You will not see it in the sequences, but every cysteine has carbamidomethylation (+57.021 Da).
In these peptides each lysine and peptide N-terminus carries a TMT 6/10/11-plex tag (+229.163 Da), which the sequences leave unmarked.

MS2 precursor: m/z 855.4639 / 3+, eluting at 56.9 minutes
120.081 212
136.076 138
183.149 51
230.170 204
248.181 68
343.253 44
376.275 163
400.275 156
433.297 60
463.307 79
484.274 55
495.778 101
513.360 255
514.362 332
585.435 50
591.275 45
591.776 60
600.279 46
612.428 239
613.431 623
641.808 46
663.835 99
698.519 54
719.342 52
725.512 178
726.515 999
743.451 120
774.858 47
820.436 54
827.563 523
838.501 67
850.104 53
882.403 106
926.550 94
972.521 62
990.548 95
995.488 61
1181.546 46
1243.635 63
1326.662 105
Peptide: LLGENTDVDGFLAPLEAM[+15.9949]GK - 90%
Formula: C108[13C]8H188N24[15N]2O36S; Monoisotopic mass: 2563.3609 Da; Explained intensity: 23%; Bond coverage: 7 of 19; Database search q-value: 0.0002; Protein: Shikimate dehydrogenase (NADP(+)) (aroE, A0ABX6NK50); Residues: 106-125; Taxon: Oceanidesulfovibrio marinus; Order not shown by the fragments: L2-G3, E4-D7, V8-G10, F11-A13, P14-M18
Annotated peaks: 120.081 is F immonium, 230.170 is tag ion, 343.253 is b1, 376.275 is y1, 433.297 is y2, 495.778 is y7^2+, 513.360 is b3, 926.550 is y7-CH4SO, 972.521 is b7, 990.548 is y7, 1243.635 is b10

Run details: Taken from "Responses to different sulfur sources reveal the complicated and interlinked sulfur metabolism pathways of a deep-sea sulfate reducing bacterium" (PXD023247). The analysed material came from Oceanidesulfovibrio marinus. A sulfate-reducing bacterium isolated from deep-sea cold seep sediment was grown in sulfate-reducing medium with different added sulfur sources (sulfate, thiosulfate, sulfite, sulfide) or incubated in situ at a cold seep versus the laboratory, and its proteome was compared by TMT-labelled quantitative proteomics. The runs are high-pH reverse-phase fractions of a pooled TMT-labelled peptide mixture. Sample conditions: run type: fraction series; strain: CS1; material: cells. Digestion of the proteins employed trypsin. Spectra were recorded on Q Exactive Plus using HCD fragmentation.